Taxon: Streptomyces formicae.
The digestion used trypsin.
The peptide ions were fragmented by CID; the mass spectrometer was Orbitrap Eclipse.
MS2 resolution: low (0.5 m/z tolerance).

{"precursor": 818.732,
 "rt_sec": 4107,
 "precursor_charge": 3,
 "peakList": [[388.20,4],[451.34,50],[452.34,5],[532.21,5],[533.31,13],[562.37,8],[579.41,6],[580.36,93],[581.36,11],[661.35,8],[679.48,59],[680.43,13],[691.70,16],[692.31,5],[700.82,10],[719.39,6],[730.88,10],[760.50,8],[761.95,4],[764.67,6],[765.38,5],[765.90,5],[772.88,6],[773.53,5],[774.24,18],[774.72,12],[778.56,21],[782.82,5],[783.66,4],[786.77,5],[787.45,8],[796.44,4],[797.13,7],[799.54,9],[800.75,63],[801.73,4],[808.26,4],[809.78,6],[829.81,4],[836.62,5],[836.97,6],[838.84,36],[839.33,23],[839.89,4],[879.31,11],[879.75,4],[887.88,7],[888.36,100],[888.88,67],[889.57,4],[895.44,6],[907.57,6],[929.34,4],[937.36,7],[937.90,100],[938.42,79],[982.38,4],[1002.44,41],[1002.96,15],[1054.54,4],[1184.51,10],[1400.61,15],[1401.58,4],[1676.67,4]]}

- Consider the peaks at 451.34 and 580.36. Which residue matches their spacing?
  The separation is 129.02, consistent with glutamate (E) at residue mass 129.04.

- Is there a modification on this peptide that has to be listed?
  Yes, the following: a TMTpro tag on the N-terminus, carbamidomethylation on C4 and a TMTpro tag on K16.

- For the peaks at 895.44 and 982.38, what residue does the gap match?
  A residue mass of 87.03, that of serine (S), matches the observed gap of 86.94.

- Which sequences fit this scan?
  [TMTpro]-EVDC[Carbamidomethyl]SSSDSEFEVVEK[TMTpro] (confidence 0.99)

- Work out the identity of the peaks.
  [(451.34, "y1+"), (452.34, "y1+ 13C"), (533.31, "b2+"), (562.37, "y2-H2O+"), (580.36, "y2+"), (581.36, "y2+ 13C"), (661.35, "y3-H2O+"), (679.48, "y3+"), (680.43, "y3+ 13C"), (691.70, "b10-H2O++"), (700.82, "b10++"), (760.50, "y4-H2O+"), (765.38, "b11-H2O++"), (774.24, "b11++"), (778.56, "y4+"), (808.26, "b4+"), (838.84, "b12++"), (879.31, "b13-H2O++"), (888.36, "b13++"), (895.44, "b5+"), (907.57, "y5+"), (937.90, "b14++"), (982.38, "b6+"), (1002.44, "b15++"), (1054.54, "y6+"), (1184.51, "b8+"), (1400.61, "b10+"), (1401.58, "b10+ 13C"), (1676.67, "b12+")]

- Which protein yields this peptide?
  Uncharacterized protein (KY5_4046, A0A291QC62), residues 122 to 137.

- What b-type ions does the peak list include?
  b2, b4, b5, b6, b8, b10, b11, b12, b13, b14 and b15.

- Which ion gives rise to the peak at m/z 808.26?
  Ion b4+ is the peak at m/z 808.26: the first 4 residues (EVDC), charge 1+.